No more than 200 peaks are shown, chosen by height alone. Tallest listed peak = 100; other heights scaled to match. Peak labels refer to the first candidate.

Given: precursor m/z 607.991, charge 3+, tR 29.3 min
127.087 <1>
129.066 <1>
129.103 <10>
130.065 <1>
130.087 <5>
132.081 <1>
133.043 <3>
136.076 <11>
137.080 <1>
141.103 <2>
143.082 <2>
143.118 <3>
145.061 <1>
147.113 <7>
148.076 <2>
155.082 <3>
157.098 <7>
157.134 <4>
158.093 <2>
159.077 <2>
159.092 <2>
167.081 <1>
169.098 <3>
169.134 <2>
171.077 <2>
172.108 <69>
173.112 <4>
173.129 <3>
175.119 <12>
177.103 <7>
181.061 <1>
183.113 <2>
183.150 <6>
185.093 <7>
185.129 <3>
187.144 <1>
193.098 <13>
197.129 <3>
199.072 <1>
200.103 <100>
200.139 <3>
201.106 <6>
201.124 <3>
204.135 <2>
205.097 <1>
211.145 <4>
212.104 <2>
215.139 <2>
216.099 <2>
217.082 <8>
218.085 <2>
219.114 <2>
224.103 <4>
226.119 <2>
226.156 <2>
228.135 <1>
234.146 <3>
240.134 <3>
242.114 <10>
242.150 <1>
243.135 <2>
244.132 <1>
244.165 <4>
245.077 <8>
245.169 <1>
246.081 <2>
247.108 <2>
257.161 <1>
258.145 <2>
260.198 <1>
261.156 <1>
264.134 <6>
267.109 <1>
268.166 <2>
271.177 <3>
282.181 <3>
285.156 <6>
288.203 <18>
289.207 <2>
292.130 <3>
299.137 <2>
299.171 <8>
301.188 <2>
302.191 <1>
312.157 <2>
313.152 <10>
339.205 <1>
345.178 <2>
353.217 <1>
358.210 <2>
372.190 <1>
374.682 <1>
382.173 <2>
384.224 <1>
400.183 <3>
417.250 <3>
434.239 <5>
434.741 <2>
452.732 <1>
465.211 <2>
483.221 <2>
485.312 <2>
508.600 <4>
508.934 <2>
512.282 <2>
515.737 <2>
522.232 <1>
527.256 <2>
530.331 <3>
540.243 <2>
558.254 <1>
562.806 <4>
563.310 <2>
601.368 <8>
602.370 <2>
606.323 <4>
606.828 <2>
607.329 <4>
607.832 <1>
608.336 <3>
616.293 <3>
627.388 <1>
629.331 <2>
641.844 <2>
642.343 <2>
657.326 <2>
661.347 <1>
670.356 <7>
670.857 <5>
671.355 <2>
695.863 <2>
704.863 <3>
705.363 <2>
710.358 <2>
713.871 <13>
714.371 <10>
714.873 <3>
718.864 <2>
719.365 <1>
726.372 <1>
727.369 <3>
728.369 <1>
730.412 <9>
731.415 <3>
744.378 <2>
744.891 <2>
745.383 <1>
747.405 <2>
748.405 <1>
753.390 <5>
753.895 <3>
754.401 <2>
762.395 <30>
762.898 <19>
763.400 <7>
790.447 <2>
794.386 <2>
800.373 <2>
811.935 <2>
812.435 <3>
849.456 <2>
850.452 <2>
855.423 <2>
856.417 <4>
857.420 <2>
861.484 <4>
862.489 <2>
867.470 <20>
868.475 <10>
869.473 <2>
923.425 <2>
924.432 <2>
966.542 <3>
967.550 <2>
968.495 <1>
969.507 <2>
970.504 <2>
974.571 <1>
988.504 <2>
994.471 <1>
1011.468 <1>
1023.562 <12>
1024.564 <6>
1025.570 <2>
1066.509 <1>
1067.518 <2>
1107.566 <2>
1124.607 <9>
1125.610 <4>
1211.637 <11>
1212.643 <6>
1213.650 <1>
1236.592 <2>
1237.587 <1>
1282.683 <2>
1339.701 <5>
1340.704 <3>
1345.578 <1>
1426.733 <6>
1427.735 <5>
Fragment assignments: 200.103 b2+ | 172.108 a2+ | 762.395 y15++ | 867.470 y7+ | 762.898 y15++ 13C | 288.203 y2+ | 713.871 y14++ | 1023.562 y9+ | 175.119 y1+ | 1211.637 y11+ | 129.103 int(GV-CO) | 868.475 y7+ 13C | 714.371 y14++ 13C | 313.152 int(PSGA) | 242.114 int(PSG) | 730.412 y6+ | 1124.607 y10+ | 601.368 y5+ | 299.171 b3+ | 670.356 y13++ | 185.093 int(PS) | 763.400 y15++ 13C2 | 157.098 int(GV) | 1426.733 y14+ | 1024.564 y9+ 13C | 1212.643 y11+ 13C | 201.106 b2+ 13C | 434.239 y7++ | 670.857 y13++ 13C | 1339.701 y13+ | 753.390 y15-H2O++ | 1427.735 y14+ 13C | 606.323 y11++ | 1125.610 y10+ 13C | 224.103 int(PSG-H2O) | 508.600 y15+++ | 173.112 a2+ 13C | 157.134 int(AL-CO) | 856.417 b10+ | 562.806 y10++ | 731.415 y6+ 13C | 753.895 y15-H2O++ 13C | 966.542 y8+ | 714.873 y14++ 13C2 | 271.177 a3+ | 417.250 y3+ | 704.863 y14-H2O++ | 240.134 int(TGV-H2O) | 530.331 y4+ | 197.129 int(VP) | 400.183 int(PSGAS) | 1340.704 y13+ 13C | 185.129 int(AL) | 508.934 y15+++ 13C | 169.134 int(VP-CO) | 641.844 y12++ | 606.828 y11++ 13C | 215.139 int(LE-CO) | 967.550 y8+ 13C | 301.188 y5++ | 216.099 int(SGA) | 857.420 b10+ 13C | 849.456 y7-H2O+ | 705.363 y14-H2O++ 13C | 869.473 y7+ 13C2 | 258.145 int(TGV) | 1025.570 y9+ 13C2 | 158.093 y1-NH3+ | 602.370 y5+ 13C | 671.355 y13++ 13C2 | 159.077 int(AS) | 434.741 y7++ 13C | 512.282 y9++ | 563.310 y10++ 13C | 243.135 int(LE) | 1282.683 y12+ | 754.401 y15-H2O++ 13C2 | 811.935 y16++ | 289.207 y2+ 13C | 268.166 int(AVP) | 345.178 int(STGV) | 642.343 y12++ 13C | 1213.650 y11+ 13C2 | 145.061 int(SG) | 661.347 y13-H2O++ | 129.066 b1+ | 167.081 int(PS-H2O) | 267.109 int(HE)
Top candidate: [+57.0215]-AAVPSGASTGVHEALELR, probability 70%
Observed mass: 1820.951 Da

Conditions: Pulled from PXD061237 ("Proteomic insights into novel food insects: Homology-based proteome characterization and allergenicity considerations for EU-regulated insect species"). Digestion enzyme: trypsin. Acquired on Q Exactive HF.